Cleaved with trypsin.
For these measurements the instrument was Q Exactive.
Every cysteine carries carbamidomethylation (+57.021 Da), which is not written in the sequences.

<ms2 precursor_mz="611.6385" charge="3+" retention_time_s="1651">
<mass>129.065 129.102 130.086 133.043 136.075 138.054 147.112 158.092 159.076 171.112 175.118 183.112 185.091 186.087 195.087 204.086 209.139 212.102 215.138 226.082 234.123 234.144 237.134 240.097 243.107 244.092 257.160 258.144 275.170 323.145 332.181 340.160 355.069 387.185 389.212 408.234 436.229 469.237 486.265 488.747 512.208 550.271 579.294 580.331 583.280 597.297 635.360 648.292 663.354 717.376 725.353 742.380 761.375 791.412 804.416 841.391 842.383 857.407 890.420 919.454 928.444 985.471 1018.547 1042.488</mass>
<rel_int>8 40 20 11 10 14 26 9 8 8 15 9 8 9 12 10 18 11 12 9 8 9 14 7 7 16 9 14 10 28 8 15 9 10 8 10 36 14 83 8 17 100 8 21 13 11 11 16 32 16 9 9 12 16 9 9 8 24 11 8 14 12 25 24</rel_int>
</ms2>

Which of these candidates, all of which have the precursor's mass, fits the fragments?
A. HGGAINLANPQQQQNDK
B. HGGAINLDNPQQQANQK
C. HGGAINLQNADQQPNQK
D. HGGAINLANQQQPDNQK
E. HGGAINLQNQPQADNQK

C fits best.

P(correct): 0.99
Peaks accounted for:
int GA: 129.065
y1-H2O: 129.102
y1-NH3: 130.086
y1: 147.112
int NA-CO: 158.092
int NA: 186.087
b2: 195.087
int PN: 212.102
int QN: 243.107
int DQ: 244.092
y2-H2O: 257.160
y2-NH3: 258.144
y2: 275.170
b4: 323.145
b7 2+: 332.181
int QPN: 340.160
y3: 389.212
a5: 408.234
b5: 436.229
y4-NH3: 469.237
y4: 486.265
b10 2+: 488.747
b6: 550.271
y5-NH3: 597.297
a7: 635.360
b7: 663.354
y6-NH3: 725.353
y6: 742.380
b8: 791.412
y7: 857.407
y8: 928.444
y9: 1042.488